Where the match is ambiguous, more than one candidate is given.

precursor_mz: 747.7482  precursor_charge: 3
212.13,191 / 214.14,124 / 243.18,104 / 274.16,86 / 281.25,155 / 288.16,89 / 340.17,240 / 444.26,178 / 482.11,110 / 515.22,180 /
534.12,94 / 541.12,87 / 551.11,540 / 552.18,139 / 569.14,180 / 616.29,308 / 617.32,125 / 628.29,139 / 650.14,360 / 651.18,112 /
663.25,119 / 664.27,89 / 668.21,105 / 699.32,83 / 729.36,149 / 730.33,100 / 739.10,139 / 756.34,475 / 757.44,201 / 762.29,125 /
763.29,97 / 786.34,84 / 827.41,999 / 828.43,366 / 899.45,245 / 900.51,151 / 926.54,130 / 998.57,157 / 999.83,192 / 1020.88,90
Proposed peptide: NVSFTLEPNQIVGLIGLNGAGK (low)
Precursor neutral mass: 2240.223 Da
Assignments:
b2: 214.14
y7: 616.29
y7 isotope: 617.32
y8: 729.36
y10: 899.45
y10 isotope: 900.51
y11: 998.57

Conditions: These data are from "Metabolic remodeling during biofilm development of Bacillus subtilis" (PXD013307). The sample under study is from Bacillus subtilis subsp. subtilis NCIB 3610 = ATCC 6051 = DSM 10. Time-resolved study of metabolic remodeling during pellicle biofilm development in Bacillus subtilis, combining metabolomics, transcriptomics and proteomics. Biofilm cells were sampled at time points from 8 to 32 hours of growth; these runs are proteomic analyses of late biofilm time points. The sample: strain: NCIB 3610; material: pellicle biofilm cells; time: 28 h. Cleaved with trypsin. Fragmentation | HCD. Fragment masses are of low resolution, good to about 0.5 m/z.